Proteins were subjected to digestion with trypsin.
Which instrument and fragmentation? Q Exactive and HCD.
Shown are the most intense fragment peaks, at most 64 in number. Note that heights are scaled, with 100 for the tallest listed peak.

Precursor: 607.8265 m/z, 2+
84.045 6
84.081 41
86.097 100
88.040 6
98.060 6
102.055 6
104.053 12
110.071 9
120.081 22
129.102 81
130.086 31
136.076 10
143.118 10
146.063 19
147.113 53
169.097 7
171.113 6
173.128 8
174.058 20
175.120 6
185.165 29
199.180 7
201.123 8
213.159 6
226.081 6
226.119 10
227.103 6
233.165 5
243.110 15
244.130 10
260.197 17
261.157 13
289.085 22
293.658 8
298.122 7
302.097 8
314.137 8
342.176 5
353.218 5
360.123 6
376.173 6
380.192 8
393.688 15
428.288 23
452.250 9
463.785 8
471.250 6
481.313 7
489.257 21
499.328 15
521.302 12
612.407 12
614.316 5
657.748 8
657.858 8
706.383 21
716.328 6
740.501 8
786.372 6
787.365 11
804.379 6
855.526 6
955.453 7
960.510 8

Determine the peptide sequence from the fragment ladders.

For precursor m/z 607.8265 and charge 2+: neutral mass 1213.638 Da.

y series | from C-terminus | start H2O + H+ (19.018):
y1 147.113: +128.095 = K
y2 260.197: +113.084 = L/I
y4 428.288: +168.091 = perhaps A + P (order unknown)
y5 499.328: +71.040 = A
y6 612.407: +113.079 = L/I
y7 740.501: +128.094 = K
y8 855.526: +115.025 = D
Subtract the last y ion from the whole peptide (MH+): 359.12 = a gap of unknown composition

Reading from the N-terminal end, the b series starts at a proton (1.007):
b1 174.058: +173.051 = M with the terminal +42.01
b2 289.085: +115.027 = D
b3 360.123: +71.038 = A
b? 716.328: +356.205 = a gap of unknown composition
b? 787.365: +71.037 = A
b? 955.453: +168.088 = perhaps A + P (order unknown)
MH+ minus water minus the last b ion: 241.18 = perhaps K + L/I (order unknown)

What the steps support is [Acetyl]-MDADKLA<gap 168.088>LK; they leave the rest open. Leu and Ile weigh the same, so both are written L.

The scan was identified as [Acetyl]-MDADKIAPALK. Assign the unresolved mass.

168.088 Da is PA, whose residues add up to 168.090.
Total: 1213.638 Da calculated, 1213.638 Da from the precursor.

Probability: 0.99
Peaks accounted for: 86.10 imm L/I | 129.10 y1-H2O | 147.11 y1 | 84.08 imm K-NH3 | 130.09 y1-NH3 | 428.29 y4 | 289.09 b2 | 174.06 b1 | 146.06 a1 | 260.20 y2 | 499.33 y5 | 104.05 imm M | 612.41 y6 | 521.30 y10++ | 787.37 b7 | 244.13 DK internal | 463.79 y9++ | 302.10 DAD internal | 740.50 y7 | 955.45 b9 | 169.10 AP internal | 360.12 b3 | 716.33 b6 | 88.04 imm D | 855.53 y8 | 353.22 IAPA internal